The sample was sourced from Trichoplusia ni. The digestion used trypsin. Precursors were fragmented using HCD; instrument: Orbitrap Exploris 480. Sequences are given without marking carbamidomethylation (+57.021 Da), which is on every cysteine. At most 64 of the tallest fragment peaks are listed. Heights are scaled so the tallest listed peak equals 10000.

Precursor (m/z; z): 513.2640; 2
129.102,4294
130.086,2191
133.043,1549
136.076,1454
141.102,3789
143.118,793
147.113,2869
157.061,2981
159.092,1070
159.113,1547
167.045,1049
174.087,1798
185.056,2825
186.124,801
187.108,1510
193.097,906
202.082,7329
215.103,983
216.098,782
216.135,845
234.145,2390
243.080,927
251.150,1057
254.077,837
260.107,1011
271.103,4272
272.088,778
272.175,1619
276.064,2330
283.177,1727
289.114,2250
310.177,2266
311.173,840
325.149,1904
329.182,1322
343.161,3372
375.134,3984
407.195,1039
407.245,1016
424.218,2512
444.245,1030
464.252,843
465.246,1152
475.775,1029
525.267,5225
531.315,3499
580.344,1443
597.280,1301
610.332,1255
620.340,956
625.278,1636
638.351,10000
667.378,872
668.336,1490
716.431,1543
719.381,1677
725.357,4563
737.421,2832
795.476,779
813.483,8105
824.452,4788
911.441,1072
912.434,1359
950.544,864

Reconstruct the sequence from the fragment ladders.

For precursor m/z 513.2640 and charge 2+: neutral mass 1024.513 Da.

The y series goes from the C-terminus, and its starting value is water plus a proton (19.018):
y1 147.113: +128.095 = K
y2 310.177: +163.064 = Y
y3 424.218: +114.041 = N
y4 525.267: +101.049 = T
y5 638.351: +113.084 = L/I
y6 737.421: +99.070 = V
y7 824.452: +87.031 = S
Gap between the last y ion and the whole peptide (MH+): 201.07 = maybe N + S; order not shown

Start at 1.007 (a proton) and follow the b series from the N-terminus:
b2 202.082: +201.075 = maybe N + S; order not shown
b3 289.114: +87.032 = S

Putting the steps together: [201.075]SVLTNYK. This is not a full sequence. L is written for L/I.

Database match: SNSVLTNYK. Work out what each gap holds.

Gap 201.075 -> SN (201.075)
Whole peptide: calculated 1024.519 Da, measured 1024.513.

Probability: 0.90
Assignments: 638.35 y5+, 202.08 b2+, 525.27 y4+, 824.45 y7+, 129.10 y1-H2O+, 271.10 b3-H2O+, 147.11 y1+, 737.42 y6+, 185.06 b2-NH3+, 424.22 y3+, 310.18 y2+, 289.11 b3+, 130.09 y1-NH3+, 174.09 a2+, 159.11 internal SV-CO, 187.11 internal SV, 136.08 Imm-Y, 329.18 internal LTN, 407.20 y3-NH3+, 620.34 y5-H2O+, 311.17 internal LTN-H2O, 216.10 internal TN, 272.09 b3-NH3+